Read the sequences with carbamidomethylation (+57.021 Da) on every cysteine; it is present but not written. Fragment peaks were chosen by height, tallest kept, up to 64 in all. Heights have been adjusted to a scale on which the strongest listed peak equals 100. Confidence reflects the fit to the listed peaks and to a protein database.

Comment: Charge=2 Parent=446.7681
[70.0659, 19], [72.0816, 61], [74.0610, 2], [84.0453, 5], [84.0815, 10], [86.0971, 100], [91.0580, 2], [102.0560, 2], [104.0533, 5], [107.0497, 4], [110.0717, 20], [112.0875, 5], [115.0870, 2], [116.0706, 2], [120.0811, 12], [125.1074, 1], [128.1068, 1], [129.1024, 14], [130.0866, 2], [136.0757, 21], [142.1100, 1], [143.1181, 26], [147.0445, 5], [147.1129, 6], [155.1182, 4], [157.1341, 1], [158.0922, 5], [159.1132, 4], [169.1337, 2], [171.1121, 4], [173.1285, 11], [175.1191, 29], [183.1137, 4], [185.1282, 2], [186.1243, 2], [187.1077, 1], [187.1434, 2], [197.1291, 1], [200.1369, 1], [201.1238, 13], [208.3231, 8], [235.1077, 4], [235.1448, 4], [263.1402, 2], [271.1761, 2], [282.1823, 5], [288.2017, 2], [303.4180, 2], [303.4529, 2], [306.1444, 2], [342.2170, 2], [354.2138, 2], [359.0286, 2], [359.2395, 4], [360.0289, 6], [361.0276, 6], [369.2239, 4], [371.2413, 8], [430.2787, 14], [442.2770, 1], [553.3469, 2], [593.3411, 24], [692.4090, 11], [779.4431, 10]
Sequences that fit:
- LSVYAALR: 99%
Modifications: none | Formula: C41H69N11O11 | Monoisotopic mass: 891.5178 Da | Precursor mass error: +4.3 ppm | Share of listed intensity explained: 63% | Species: Felis catus
Fragment matches: 72.0816: imm(V); 86.0971: imm(L/I); 112.0875: imm(R-NH3); 136.0757: imm(Y); 157.1341: AL-CO internal; 158.0922: y1-NH3; 159.1132: SV-CO internal; 173.1285: a2; 175.1191: y1; 183.1137: b2-H2O; 185.1282: AL internal; 187.1077: SV internal; 201.1238: b2; 235.1077: YA internal; 235.1448: VY-CO internal; 263.1402: VY internal; 271.1761: y2-NH3; 282.1823: b3-H2O; 288.2017: y2; 306.1444: YAA internal; 342.2170: y3-NH3; 359.2395: y3; 430.2787: y4; 593.3411: y5; 692.4090: y6; 779.4431: y7

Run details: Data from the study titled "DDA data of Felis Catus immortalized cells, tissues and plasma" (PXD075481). The sample is from Felis catus. Digestion was done with trypsin. Fragmentation was carried out by HCD, with Q Exactive HF as the instrument.